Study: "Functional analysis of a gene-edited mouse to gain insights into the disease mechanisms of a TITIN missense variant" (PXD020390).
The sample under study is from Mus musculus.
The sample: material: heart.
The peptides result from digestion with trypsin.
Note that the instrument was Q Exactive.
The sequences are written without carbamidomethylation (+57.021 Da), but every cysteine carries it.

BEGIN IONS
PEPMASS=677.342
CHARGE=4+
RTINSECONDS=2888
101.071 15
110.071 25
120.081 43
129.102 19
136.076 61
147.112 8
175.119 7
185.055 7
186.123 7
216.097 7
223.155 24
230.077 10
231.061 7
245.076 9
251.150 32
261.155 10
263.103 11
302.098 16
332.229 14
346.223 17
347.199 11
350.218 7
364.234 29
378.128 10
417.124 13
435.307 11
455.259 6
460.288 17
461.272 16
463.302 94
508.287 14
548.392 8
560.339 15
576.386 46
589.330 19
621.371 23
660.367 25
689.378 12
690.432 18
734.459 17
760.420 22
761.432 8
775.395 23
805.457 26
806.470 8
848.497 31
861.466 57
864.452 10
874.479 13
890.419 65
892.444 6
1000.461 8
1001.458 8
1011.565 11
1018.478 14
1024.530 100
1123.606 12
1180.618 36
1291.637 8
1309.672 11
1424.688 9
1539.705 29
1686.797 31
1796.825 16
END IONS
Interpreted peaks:
147.11	y1
332.23	y3
461.27	y4
560.34	y5
689.38	y6
760.42	y7
861.47	y8
1024.53	y9
1123.61	y10
1180.62	y11
1309.67	y12
1424.69	y13
1539.71	y14
1686.80	y15
251.15	b2
364.23	b3
463.30	b4
576.39	b5
690.43	b6
805.46	b7
129.10	y1-H2O
1796.83	y16-H2O
346.22	b3-H2O
874.48	b8-H2O
223.16	a2
435.31	a4
548.39	a5
186.12	int(GK)
216.10	int(SQ)
230.08	int(ND)
231.06	int(DD)
245.08	int(DE)
263.10	int(FD)
302.10	int(DEG)
378.13	int(FDD)
417.12	int(DDEG)
101.07	immonium Q
110.07	immonium H
120.08	immonium F
136.08	immonium Y
Candidates:
1) HILVINDSQFDDEGVYTAEVEGKK | 90%
Modifications: none | Formula: C119H184N30O42 | Calculated monoisotopic mass: 2705.3184 Da | Share of listed intensity explained: 73% | Protein: Titin (Ttn, A2ASS6) | Location: 13328-13351 | Taxon: Mus musculus | Measured neutral mass: 2705.339 Da | Order not fixed by the main ion series: H1-I2, S8-Q9, G22-K23
Probable co-eluting peptide: SAIVHLINYQDDAELATR (3+), giving y1 175.12, y4 460.29, b5 508.29, y5 589.33, b6 621.37, y6 660.37, b7 734.46, y7 775.40, b8 848.50, y8 890.42, b9 1011.57, y9 1018.48